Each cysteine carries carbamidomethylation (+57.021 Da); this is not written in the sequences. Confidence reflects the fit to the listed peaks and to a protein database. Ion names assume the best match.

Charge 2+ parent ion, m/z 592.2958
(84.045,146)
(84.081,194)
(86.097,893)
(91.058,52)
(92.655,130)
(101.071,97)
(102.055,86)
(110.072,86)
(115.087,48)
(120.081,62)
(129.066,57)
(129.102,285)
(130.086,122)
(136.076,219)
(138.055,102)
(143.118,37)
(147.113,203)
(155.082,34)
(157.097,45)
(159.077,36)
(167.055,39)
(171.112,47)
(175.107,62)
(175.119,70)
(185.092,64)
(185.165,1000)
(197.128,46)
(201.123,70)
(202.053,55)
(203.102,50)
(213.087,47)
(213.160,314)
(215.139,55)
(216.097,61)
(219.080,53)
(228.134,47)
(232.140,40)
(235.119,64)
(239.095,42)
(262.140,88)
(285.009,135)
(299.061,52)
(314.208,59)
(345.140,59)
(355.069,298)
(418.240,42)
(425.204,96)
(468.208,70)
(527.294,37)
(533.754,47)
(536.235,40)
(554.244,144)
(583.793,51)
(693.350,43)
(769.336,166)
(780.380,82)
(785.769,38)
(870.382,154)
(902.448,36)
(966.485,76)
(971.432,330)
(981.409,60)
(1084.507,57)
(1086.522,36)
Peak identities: a2 at 185.165, Imm-L/I at 86.097, y8 at 971.432, b2 at 213.160, y1-H2O at 129.102, Imm-Y at 136.076, y1 at 147.113, Imm-K-NH3 at 84.081, y6 at 769.336, y7 at 870.382, Imm-E-H2O at 84.045, y4 at 554.244, y1-NH3 at 130.086, Imm-Q at 101.071, y3 at 425.204, y2 at 262.140, Imm-E at 102.055, int(TT-H2O) at 185.092, int(TT-CO) at 175.107, int(SQ) at 216.097, b3 at 314.208, int(SQE) at 345.140, y9 at 1084.507, int(LT) at 215.139, int(TT) at 203.102, y9-H2O^2 at 533.754, int(LT-H2O) at 197.128, y4-H2O at 536.235
Putative peptide: VLTTSQEYDK
Assignment confidence: 0.99
Mods: none; Formula: C51H82N12O20; Calculated monoisotopic mass: 1182.5768 Da; Mass error: +0.2 ppm; Protein: Cyclin-G-associated kinase (GAK, A0A671WF67); Residues: 647-656

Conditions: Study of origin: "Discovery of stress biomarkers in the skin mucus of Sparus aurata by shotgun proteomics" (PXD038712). Derived from Sparus aurata. Experimental condition: material: skin mucus; treatment: hypoxia. Digest: trypsin. The instrument in this experiment was Q Exactive.